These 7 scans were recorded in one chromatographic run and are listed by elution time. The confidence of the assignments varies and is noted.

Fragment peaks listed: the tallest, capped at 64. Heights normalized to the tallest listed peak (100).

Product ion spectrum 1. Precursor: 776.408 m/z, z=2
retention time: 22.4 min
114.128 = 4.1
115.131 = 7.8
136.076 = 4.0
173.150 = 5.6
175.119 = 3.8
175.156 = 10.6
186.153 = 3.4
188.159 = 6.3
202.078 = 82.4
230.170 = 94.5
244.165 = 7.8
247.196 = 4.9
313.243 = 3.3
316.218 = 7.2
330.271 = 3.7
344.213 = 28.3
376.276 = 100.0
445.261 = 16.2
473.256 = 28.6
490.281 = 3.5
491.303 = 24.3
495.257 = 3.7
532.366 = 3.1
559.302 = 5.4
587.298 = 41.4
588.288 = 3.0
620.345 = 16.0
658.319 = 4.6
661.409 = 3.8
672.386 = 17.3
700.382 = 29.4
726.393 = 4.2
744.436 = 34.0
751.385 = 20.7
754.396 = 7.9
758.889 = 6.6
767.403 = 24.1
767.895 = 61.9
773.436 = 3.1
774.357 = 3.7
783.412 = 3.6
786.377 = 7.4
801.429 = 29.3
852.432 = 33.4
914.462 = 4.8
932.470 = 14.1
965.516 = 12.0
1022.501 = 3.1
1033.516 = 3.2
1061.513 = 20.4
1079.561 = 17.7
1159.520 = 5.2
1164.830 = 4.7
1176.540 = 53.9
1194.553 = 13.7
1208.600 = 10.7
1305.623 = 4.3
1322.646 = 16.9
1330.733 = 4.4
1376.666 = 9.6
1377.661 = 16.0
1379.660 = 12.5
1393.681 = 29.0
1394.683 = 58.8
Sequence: (+229.16)-NENLTMQ(+0.98)DK(+229.16) (0.99)
Monoisotopic mass: 1550.8016 Da
Explained intensity: 64%
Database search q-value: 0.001
Measured neutral mass: 1550.801 Da
Peak annotations: 376.276 y1; 491.303 y2; 620.345 y3; 751.385 y4; 852.432 y5; 965.516 y6; 1079.561 y7; 1208.600 y8; 344.213 b1; 473.256 b2; 587.298 b3; 700.382 b4; 801.429 b5; 932.470 b6; 1061.513 b7; 1176.540 b8; 783.412 b5-H2O; 914.462 b6-H2O; 1159.520 b8-NH3; 316.218 a1; 445.261 a2; 559.302 a3; 672.386 a4; 773.436 a5; 1033.516 a7; 767.403 precursor-H2O^2+; 767.895 precursor-NH3^2+; 230.170 tag ion

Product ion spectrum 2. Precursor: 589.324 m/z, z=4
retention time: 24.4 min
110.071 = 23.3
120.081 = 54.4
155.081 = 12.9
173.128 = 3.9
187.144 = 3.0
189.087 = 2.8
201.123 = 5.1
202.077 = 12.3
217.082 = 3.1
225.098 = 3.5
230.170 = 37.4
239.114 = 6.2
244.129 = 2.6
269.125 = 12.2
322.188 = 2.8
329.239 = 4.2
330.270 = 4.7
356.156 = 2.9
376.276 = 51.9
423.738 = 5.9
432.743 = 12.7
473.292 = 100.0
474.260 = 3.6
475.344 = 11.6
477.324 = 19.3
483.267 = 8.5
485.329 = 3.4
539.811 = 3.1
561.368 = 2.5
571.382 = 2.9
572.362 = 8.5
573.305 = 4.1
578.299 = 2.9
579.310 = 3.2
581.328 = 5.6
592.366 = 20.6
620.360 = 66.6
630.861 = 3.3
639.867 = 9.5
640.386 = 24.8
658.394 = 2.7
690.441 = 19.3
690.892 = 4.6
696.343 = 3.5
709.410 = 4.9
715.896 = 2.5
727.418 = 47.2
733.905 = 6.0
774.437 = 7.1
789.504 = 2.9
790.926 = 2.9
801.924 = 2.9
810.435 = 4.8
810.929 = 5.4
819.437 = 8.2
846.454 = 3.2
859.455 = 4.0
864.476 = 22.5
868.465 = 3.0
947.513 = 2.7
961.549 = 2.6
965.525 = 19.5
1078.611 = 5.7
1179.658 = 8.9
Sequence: K(+229.16)DFPGNSTVTLTHSYTK(+229.16) (0.95)
Monoisotopic mass: 2353.2684 Da
Explained intensity: 86%
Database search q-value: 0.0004
Measured neutral mass: 2353.267 Da
Peak annotations: 376.276 y1; 477.324 y2; 640.386 y3; 727.418 y4; 864.476 y5; 432.743 y5^2+; 965.525 y6; 483.267 y6^2+; 1078.611 y7; 539.811 y7^2+; 1179.658 y8; 639.867 y9^2+; 733.905 y11^2+; 790.926 y12^2+; 819.437 y13^2+; 473.292 b2; 620.360 b3; 774.437 b5; 709.410 y4-H2O; 423.738 y5-H2O^2+; 947.513 y6-H2O; 474.260 y6-H2O^2+; 581.328 y8-H2O^2+; 630.861 y9-H2O^2+; 810.435 y13-H2O^2+; 810.929 y13-NH3^2+; 859.455 y14-NH3^2+; 579.310 b9-H2O^2+; 330.270 a1; 592.366 a3; 155.081 internal PG; 173.128 internal TV-CO; 189.087 internal ST; 201.123 internal TV; 225.098 internal HS; 239.114 internal TH; 269.125 internal PGN; 356.156 internal PGNS; 110.071 immonium H; 120.081 immonium F; 230.170 tag ion

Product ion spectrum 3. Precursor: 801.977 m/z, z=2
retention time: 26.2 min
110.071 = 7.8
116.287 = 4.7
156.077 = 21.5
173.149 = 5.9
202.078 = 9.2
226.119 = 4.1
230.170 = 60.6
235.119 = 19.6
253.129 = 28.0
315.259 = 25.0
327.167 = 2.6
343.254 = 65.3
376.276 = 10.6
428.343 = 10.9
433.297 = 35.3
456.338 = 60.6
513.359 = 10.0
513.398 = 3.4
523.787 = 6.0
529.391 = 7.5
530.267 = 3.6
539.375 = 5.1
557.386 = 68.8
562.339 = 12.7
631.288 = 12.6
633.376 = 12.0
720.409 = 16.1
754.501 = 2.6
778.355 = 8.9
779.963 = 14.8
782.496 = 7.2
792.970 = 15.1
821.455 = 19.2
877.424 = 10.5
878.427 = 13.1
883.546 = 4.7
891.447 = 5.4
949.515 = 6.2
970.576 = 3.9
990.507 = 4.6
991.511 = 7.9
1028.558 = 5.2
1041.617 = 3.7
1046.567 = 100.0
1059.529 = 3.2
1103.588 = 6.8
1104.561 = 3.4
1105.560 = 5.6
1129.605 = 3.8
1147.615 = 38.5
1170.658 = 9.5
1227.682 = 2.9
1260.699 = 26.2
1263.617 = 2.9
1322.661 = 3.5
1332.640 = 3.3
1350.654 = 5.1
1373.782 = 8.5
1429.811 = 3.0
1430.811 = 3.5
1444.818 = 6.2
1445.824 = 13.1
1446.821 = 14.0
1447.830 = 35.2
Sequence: (+229.16)-LITPQTSAEGK(+229.16) (0.99)
Monoisotopic mass: 1601.9394 Da
Explained intensity: 68%
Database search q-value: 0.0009
Measured neutral mass: 1601.939 Da
Specificity: one end was not made by the enzyme
Peak annotations: 376.276 y1; 433.297 y2; 562.339 y3; 633.376 y4; 720.409 y5; 821.455 y6; 949.515 y7; 1046.567 y8; 523.787 y8^2+; 1147.615 y9; 1260.699 y10; 343.254 b1; 456.338 b2; 557.386 b3; 782.496 b5; 883.546 b6; 970.576 b7; 1041.617 b8; 1170.658 b9; 1227.682 b10; 1028.558 y8-H2O; 1129.605 y9-H2O; 539.375 b3-H2O; 315.259 a1; 428.343 a2; 529.391 a3; 754.501 a5; 792.970 precursor-H2O^2+; 226.119 internal PQ; 327.167 internal TPQ; 230.170 tag ion

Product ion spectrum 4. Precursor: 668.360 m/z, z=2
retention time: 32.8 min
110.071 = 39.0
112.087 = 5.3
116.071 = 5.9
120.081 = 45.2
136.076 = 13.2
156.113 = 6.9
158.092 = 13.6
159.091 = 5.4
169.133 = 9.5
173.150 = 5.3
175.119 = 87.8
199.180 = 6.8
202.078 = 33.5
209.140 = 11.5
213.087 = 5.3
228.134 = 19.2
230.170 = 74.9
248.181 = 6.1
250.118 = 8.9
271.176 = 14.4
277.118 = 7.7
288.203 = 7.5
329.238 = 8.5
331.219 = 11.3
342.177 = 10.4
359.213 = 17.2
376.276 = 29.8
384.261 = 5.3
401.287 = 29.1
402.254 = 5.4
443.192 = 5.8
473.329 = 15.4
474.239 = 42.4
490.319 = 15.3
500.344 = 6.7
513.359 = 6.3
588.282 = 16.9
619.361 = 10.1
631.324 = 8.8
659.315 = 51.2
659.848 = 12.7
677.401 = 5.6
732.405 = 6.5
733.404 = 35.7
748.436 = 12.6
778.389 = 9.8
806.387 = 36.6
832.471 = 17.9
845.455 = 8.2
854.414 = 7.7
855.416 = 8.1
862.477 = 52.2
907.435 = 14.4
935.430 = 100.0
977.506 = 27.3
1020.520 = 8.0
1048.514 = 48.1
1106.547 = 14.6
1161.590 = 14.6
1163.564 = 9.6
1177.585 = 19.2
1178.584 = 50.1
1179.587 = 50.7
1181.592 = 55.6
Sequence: (+229.16)-EN(+0.98)NAFELIR (0.99)
Monoisotopic mass: 1334.7033 Da
Explained intensity: 58%
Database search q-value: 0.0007
Measured neutral mass: 1334.705 Da
Peak annotations: 175.119 y1; 288.203 y2; 401.287 y3; 677.401 y5; 748.436 y6; 862.477 y7; 977.506 y8; 359.213 b1; 474.239 b2; 588.282 b3; 659.315 b4; 806.387 b5; 935.430 b6; 1048.514 b7; 1161.590 b8; 158.092 y1-NH3; 271.176 y2-NH3; 384.261 y3-NH3; 845.455 y7-NH3; 331.219 a1; 631.324 a4; 778.389 a5; 907.435 a6; 1020.520 a7; 659.848 precursor-NH3^2+; 277.118 internal FE; 112.087 immonium R-NH3; 120.081 immonium F; 230.170 tag ion

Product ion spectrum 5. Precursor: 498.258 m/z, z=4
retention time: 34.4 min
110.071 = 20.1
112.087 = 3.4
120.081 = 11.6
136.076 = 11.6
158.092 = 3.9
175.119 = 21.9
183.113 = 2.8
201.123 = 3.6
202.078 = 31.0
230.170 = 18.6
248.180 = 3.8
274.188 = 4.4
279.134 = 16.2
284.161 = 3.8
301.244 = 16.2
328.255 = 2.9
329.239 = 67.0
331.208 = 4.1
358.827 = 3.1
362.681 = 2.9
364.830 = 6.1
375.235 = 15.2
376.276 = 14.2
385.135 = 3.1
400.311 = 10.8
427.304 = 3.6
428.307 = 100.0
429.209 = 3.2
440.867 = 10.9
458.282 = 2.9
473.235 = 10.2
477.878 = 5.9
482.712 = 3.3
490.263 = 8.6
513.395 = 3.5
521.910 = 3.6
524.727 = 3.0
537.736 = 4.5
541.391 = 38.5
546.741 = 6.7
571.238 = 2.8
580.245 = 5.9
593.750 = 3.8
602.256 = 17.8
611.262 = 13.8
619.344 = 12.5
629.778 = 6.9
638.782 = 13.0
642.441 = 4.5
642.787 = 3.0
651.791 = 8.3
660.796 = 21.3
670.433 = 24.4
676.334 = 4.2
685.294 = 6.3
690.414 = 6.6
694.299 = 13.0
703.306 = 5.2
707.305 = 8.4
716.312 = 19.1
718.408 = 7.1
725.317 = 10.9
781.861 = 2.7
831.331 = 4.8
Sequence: no confident match
Measured neutral mass: 1989.003 Da

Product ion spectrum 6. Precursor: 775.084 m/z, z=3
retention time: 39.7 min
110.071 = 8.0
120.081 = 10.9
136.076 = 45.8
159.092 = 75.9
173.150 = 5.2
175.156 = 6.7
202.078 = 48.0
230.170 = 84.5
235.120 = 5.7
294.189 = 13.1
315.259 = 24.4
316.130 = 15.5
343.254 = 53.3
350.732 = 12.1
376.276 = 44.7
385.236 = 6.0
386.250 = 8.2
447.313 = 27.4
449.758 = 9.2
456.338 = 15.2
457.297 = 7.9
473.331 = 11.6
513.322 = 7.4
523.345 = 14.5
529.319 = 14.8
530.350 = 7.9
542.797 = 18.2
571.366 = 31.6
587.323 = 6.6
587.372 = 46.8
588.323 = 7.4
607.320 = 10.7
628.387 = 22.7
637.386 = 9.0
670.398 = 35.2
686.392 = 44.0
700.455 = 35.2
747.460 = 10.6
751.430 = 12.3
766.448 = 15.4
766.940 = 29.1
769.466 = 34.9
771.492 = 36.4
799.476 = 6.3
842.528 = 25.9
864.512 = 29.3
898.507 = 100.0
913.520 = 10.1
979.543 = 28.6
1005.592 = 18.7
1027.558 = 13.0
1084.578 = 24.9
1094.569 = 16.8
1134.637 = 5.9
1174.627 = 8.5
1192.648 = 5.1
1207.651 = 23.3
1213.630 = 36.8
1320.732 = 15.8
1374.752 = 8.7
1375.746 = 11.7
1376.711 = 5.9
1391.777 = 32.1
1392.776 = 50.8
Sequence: (+229.16)-MQ(+0.98)DELRLLDDLNNFK(+229.16) (0.80); alternatively (+229.16)-MQDELRLLDDLNNFK(+229.16) selected as M+1 (0.10)
Deamidation and a 13C precursor both add about 1 Da.
Measured neutral mass: 2322.230 Da
Peak annotations (top candidate): 376.276 y1; 523.345 y2; 637.386 y3; 751.430 y4; 864.512 y5; 979.543 y6; 1094.569 y7; 1207.651 y8; 1320.732 y9; 120.081 immonium F; 230.170 tag ion

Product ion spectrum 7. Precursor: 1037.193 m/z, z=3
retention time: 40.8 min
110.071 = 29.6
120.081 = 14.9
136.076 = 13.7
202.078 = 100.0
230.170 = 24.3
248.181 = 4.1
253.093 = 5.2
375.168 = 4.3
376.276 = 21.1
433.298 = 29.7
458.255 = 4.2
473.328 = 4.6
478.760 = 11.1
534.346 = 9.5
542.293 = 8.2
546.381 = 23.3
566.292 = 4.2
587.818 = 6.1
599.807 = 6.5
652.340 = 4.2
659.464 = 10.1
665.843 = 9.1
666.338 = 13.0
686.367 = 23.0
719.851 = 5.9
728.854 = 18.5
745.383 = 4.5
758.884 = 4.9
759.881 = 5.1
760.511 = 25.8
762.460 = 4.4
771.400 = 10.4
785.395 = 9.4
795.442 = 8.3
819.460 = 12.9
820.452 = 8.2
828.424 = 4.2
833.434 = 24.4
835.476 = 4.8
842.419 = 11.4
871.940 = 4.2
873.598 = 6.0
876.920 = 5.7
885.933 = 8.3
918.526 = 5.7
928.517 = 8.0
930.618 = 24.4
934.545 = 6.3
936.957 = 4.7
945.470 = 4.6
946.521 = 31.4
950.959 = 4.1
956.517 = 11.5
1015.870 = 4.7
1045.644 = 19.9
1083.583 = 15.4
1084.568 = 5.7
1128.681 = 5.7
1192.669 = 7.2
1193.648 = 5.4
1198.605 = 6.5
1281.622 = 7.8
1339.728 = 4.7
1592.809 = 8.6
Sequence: (+229.16)-NLFTNHPYNWPTIGSMEDLN(+0.98)SAK(+229.16) selected as M+1 (0.70)
Measured neutral mass: 3108.557 Da (M+1 peak)
Peak annotations: 376.276 y1; 534.346 y3; 762.460 y5; 1281.622 y10; 1592.809 y13; 819.460 b5; 956.517 b6; 478.760 b6^2+; 665.843 b9^2+; 758.884 b10^2+; 928.517 a6; 375.168 internal PYN; 110.071 immonium H; 120.081 immonium F; 136.076 immonium Y; 230.170 tag ion; 666.338 b9^2+ iso1

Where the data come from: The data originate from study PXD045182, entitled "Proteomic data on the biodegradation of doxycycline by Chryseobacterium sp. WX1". The sample originates from Chryseobacterium sp. P567. Sample details: strain: WX1; material: cells; time: 24 h; medium: doxycycline degradation medium. For digestion, trypsin was used. Spectra from Orbitrap Exploris 480, fragmentation method HCD.